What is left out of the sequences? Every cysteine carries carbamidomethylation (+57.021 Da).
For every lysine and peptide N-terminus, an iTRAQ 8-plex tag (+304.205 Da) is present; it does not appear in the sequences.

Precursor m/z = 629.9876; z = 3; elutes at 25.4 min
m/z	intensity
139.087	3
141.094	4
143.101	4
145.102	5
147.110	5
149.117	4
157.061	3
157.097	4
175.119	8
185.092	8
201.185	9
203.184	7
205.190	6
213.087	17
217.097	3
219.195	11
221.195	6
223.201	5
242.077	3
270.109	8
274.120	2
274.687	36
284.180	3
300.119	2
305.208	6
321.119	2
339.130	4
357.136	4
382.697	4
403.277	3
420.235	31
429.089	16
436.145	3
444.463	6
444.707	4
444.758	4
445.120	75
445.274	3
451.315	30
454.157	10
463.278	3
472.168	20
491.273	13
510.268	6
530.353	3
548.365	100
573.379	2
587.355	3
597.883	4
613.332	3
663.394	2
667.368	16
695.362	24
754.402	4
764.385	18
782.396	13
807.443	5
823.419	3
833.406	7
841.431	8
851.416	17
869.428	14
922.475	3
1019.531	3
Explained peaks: y(2) = 548.365 | y(2) 2+ = 274.687 | b(1) = 420.235 | y(1) = 451.315 | b(4) = 695.362 | PDGSD internal = 472.168 | b(5)-H2O = 764.385 | PD internal = 213.087 | b(6)-H2O = 851.416 | a(4) = 667.368 | b(6) = 869.428 | b(2) = 491.273 | b(5) = 782.396 | SP internal = 185.092 | PDG internal = 270.109 | a(6) = 841.431 | y(7) 2+ = 510.268 | cleaved tag = 305.208 | y(5) = 807.443 | SPDG internal = 357.136 | a(5) = 754.402 | SP-CO internal = 157.097 | y(2)-H2O = 530.353 | y(7) = 1019.531 | y(6) = 922.475 | a(2) = 463.278 | y(3) = 663.394 | SPD internal = 300.119
Top hit: DAGFSSPDGSDPK
How sure: near certain
Not ruled out: n/a
Modifications: only the fixed ones; Calculated mass: 1886.9471 Da; Error: -3.3 ppm; Matched intensity: 63%; Source protein: WD repeat-containing protein 48 (Wdr48, A6I3Y0); Residues: 447-459; Neutral mass: 1886.941 Da; Residues the ladder does not order: G3-F4, G9-S10

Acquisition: The sample is from Rattus rattus. Sample conditions: material: INS-1E insulinoma cells; strain: INS-1E. Digestion of the proteins employed trypsin. Measured on LTQ Orbitrap Velos (HCD).